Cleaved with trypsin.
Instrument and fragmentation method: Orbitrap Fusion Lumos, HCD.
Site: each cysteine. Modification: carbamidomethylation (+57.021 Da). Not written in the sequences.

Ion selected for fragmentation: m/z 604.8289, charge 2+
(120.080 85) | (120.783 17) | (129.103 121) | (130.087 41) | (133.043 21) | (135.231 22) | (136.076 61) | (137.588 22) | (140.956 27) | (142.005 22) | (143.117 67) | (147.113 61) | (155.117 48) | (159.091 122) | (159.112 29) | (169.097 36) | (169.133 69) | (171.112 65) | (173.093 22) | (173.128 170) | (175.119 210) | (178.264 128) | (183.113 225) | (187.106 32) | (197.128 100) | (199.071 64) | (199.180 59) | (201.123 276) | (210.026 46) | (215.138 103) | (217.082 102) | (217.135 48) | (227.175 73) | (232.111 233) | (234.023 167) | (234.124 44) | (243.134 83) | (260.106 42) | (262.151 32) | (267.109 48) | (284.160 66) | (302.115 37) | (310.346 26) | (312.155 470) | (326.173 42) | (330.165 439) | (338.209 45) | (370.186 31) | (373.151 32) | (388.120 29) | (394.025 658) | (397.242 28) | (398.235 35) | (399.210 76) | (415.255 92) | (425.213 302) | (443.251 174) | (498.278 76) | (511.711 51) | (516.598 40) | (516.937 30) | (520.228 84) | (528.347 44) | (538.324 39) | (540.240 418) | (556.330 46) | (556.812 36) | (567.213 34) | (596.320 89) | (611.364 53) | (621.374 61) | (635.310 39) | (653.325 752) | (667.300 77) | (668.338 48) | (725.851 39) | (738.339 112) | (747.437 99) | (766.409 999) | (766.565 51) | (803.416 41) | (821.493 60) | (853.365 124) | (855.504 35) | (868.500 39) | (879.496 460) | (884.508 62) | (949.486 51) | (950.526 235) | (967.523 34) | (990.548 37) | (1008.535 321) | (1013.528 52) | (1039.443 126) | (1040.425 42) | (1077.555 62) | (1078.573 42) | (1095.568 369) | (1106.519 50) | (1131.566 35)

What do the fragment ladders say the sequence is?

For precursor m/z 604.8289 and charge 2+: neutral mass 1207.643 Da.

For the y series, read from the C-terminus and start from water plus a proton (19.018):
y1 175.119: +156.101 = R
y2 262.151: +87.032 = S
y3 425.213: +163.062 = Y
y4 540.240: +115.027 = D
y5 653.325: +113.085 = L/I
y6 766.409: +113.084 = L/I
y7 879.496: +113.087 = L/I
y8 1008.535: +129.039 = E
y9 1095.568: +87.033 = S
Last y ion to MH+: 113.08 = L/I

b series read N-terminus first; origin at a proton (1.007):
b2 201.123: +200.116 = tentatively L/I + S, or T + V, order unknown
b3 330.165: +129.042 = E
b4 443.251: +113.086 = L/I
b5 556.330: +113.079 = L/I

matched_peptide = LSEILLDYSR; calculated_mass = 1207.645 Da. The ladders do not distinguish L from I.

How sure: 0.99
Ions assigned:
y6 766.41
y5 653.33
b3-H2O 312.16
y7 879.50
b3 330.17
y4 540.24
y9 1095.57
y8 1008.54
y3 425.21
b2 201.12
b2-H2O 183.11
y1 175.12
b4 443.25
a2 173.13
internal EI-CO 215.14
internal SE 217.08
a4 415.26
precursor-NH3++ 596.32
internal EI 243.13
internal IL 227.18
internal SE-H2O 199.07
y9-H2O 1077.56
imm(Y) 136.08
internal IL-CO 199.18
b5 556.33
y5-H2O 635.31
b5-H2O 538.32
y2 262.15